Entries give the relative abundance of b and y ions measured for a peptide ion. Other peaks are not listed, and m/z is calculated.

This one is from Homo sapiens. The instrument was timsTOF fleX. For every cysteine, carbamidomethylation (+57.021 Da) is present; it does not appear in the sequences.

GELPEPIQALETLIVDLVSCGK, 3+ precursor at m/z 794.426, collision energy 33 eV
300.155/0.547 = b3
364.165/0.217 = y3
439.226/0.802 = y8²⁺
451.197/0.698 = y4
495.768/0.670 = y9²⁺
526.251/0.330 = b5
550.265/0.736 = y5
552.310/0.727 = y10²⁺
663.349/0.255 = y6
736.388/0.670 = b7
778.376/0.519 = y7
864.446/0.472 = b8
877.445/1.000 = y8
928.514/0.490 = y17²⁺
935.483/0.113 = b9
990.529/0.283 = y9
993.035/0.377 = y18²⁺
1041.561/0.953 = y19²⁺
1048.567/0.085 = b10
1103.613/0.632 = y10
1278.658/0.500 = b12
1333.703/0.481 = y12
1391.742/0.245 = b13

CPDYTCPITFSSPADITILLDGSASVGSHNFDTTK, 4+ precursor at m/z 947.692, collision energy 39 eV
373.118/0.264 = b3
797.259/1.000 = b6
874.926/0.698 = y17²⁺
931.468/0.688 = y18²⁺
949.437/0.500 = y8
981.992/0.660 = y19²⁺
1007.396/0.274 = b8
1096.047/0.443 = y21²⁺
1105.527/0.632 = y10
1108.444/0.566 = b9
1180.092/0.642 = y23²⁺
1340.659/0.179 = y26²⁺

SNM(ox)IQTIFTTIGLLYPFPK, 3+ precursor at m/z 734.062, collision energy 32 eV
590.260/1.000 = b5
651.350/0.597 = y5
804.392/0.736 = b7
877.518/0.264 = y7
934.540/0.278 = y8
1047.624/0.306 = y9

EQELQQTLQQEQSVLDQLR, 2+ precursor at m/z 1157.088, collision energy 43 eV
416.262/0.197 = y3
531.289/0.260 = y4
628.294/0.317 = b5
644.373/0.437 = y5
743.441/0.204 = y6
756.352/0.486 = b6
830.473/0.127 = y7
857.400/0.401 = b7
958.532/0.063 = y8
970.484/1.000 = b8
1087.574/0.063 = y9
1098.543/0.296 = b9
1226.601/0.190 = b10
1343.691/0.310 = y11
1456.775/0.183 = y12